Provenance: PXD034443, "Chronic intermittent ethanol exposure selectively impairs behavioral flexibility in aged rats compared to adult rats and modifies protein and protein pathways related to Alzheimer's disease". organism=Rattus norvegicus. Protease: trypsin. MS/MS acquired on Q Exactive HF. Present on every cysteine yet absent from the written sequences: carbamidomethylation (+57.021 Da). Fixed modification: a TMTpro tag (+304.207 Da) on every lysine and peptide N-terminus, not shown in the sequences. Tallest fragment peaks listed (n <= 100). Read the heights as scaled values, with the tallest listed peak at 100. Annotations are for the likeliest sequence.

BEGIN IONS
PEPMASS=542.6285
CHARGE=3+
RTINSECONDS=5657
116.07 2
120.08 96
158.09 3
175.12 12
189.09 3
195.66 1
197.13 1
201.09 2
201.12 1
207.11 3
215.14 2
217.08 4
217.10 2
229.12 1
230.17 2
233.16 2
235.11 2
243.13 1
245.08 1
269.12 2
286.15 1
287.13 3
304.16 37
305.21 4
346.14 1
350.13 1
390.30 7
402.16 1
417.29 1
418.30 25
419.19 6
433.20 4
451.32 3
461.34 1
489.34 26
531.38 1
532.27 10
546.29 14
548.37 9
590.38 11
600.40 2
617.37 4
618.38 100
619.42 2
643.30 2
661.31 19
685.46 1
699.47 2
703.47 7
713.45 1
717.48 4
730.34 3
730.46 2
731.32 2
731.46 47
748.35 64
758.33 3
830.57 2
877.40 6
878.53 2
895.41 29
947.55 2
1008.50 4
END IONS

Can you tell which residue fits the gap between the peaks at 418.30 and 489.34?
They sit 71.04 apart, and that matches alanine (A) (residue mass 71.04).

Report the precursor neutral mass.
1624.864 Da, obtained as 3 × (m/z − 1.00728).

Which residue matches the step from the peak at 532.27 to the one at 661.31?
A difference of 129.04 is observed; it matches glutamate (E), residue mass 129.04.

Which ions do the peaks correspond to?
m/z 618.38: b3+
m/z 120.08: imm F
m/z 748.35: y6+
m/z 731.46: b4+
m/z 304.16: y2+
m/z 895.41: y7+
m/z 489.34: b2+
m/z 418.30: b1+
m/z 661.31: y5+
m/z 175.12: y1+
m/z 590.38: a3+
m/z 532.27: y4+
m/z 390.30: a1+
m/z 703.47: a4+
m/z 877.40: y7-H2O+
m/z 419.19: y3+
m/z 305.21: tag ion
m/z 1008.50: y8+
m/z 217.08: int SE
m/z 287.13: y2-NH3+
m/z 730.34: y6-H2O+
m/z 207.11: int FS-CO
m/z 189.09: int SE-CO
m/z 158.09: y1-NH3+
m/z 235.11: int FS
m/z 217.10: int FS-H2O
m/z 878.53: b5+
m/z 643.30: y5-H2O+
m/z 201.09: int AE
m/z 947.55: b6-H2O+
m/z 731.32: y6-NH3+
m/z 215.14: int EL-CO
m/z 286.15: y2-H2O+
m/z 713.45: b4-H2O+
m/z 402.16: y3-NH3+
m/z 243.13: int EL
m/z 229.12: int LD
m/z 245.08: int DE
m/z 461.34: a2+
m/z 201.12: int LD-CO

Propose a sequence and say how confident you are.
IAELFSELDER (confidence 90%)

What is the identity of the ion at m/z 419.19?
m/z 419.19: y3+, the last 3 residues (DER), charge 1+.

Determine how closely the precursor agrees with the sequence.
The m/z calculates to 542.6284, so the error is +0.2 ppm.